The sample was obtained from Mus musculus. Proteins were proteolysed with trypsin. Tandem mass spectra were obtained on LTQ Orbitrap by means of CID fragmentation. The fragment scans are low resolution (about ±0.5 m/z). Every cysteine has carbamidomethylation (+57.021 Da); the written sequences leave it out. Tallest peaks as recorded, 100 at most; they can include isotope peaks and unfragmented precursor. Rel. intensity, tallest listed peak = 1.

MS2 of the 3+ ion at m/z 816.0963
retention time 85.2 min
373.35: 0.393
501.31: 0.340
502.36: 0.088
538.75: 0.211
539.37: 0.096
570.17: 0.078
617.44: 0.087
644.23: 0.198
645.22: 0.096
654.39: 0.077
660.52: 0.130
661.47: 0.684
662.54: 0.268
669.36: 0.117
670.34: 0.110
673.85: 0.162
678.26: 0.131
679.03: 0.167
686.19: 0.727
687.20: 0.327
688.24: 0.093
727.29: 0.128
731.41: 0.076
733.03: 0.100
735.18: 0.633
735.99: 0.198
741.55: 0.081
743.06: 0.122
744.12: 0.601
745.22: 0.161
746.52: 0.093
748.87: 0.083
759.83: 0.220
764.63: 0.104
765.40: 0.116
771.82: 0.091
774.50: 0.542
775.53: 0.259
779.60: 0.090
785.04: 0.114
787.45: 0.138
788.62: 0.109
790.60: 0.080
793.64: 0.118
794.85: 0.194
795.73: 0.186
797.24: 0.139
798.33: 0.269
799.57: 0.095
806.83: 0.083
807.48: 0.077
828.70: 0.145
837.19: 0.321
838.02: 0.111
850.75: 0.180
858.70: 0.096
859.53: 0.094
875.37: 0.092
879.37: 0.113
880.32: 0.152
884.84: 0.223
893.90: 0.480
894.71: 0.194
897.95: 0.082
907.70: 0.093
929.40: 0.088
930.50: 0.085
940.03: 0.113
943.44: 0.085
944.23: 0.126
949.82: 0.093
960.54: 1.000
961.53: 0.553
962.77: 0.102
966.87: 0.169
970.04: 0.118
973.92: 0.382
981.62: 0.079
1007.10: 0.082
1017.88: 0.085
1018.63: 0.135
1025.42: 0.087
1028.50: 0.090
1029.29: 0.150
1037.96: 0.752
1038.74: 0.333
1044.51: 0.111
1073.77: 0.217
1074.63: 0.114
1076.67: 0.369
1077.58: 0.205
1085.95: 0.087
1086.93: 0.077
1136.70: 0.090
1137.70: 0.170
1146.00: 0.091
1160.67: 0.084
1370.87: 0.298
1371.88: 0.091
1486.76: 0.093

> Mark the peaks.
373.35 -> y3 | 501.31 -> y4 | 661.47 -> y5 | 774.50 -> y6 | 960.54 -> y7 | 1073.77 -> y8 | 1160.67 -> y9 | 1370.87 -> y11 | 686.19 -> y11^2+ | 1076.67 -> b10 | 644.23 -> b12^2+ | 744.12 -> b14^2+ | 837.19 -> b15^2+ | 893.90 -> b16^2+ | 973.92 -> b17^2+ | 1037.96 -> b18^2+ | 1136.70 -> b20^2+ | 735.18 -> b14-H2O^2+ | 502.36 -> y4 isotope | 662.54 -> y5 isotope | 775.53 -> y6 isotope | 961.53 -> y7 isotope | 1074.63 -> y8 isotope | 1077.58 -> b10 isotope | 1371.88 -> y11 isotope

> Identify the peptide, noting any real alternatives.
GRPVSFVDAFPLSIWICQPTR
Est. probability: 99%

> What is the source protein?
Bridge-like lipid transfer protein family member 3B (Bltp3b, A2RSJ4), residues 713 to 733.